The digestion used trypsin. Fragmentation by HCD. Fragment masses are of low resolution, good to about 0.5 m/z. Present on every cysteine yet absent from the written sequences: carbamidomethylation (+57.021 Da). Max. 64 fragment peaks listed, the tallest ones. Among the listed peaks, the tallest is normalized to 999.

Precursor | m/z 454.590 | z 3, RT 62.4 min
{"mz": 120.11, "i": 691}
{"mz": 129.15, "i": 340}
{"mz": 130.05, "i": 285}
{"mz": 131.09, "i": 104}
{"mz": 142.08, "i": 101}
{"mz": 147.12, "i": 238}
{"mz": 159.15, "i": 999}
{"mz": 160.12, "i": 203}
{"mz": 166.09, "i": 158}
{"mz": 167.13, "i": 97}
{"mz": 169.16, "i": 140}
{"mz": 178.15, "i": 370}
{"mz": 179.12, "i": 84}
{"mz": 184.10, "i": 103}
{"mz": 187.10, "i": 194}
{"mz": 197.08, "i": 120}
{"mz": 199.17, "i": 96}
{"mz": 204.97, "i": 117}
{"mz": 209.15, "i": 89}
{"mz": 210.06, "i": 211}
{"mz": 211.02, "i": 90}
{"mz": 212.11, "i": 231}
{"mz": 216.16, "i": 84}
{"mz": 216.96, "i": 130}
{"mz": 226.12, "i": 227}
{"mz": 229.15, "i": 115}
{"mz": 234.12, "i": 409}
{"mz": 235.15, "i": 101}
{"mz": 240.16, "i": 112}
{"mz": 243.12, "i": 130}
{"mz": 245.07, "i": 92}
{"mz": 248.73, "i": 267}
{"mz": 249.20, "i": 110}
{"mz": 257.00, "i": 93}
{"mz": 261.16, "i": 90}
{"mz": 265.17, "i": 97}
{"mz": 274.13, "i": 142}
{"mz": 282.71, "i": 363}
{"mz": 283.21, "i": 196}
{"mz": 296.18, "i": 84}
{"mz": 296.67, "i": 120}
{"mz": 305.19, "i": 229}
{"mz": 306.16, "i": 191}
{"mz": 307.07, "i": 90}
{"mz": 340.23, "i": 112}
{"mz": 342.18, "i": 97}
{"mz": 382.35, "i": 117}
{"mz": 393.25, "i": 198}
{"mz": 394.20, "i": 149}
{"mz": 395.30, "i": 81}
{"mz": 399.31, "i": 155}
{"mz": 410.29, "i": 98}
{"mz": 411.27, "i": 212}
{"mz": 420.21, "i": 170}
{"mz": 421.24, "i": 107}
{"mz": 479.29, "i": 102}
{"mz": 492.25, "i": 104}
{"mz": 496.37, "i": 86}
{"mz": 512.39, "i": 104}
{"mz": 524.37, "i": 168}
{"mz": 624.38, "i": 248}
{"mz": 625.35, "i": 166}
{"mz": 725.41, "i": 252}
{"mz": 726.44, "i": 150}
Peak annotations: [(147.12, "y1+"), (234.12, "y2+"), (420.21, "y3+"), (624.38, "y5+"), (725.41, "y6+"), (212.11, "b2+"), (340.23, "b3+"), (411.27, "b4+"), (524.37, "b5+"), (129.15, "y1-H2O+"), (216.16, "y2-H2O+"), (393.25, "b4-H2O+"), (184.10, "a2+"), (120.11, "imm. F"), (159.15, "imm. W"), (726.44, "y6+ isotope")]
Interpretation: PNKALITGFWSK [very high]
Molecular formula: C65H100N16O16
Explained intensity: 40%
Observed mass: 1360.748 Da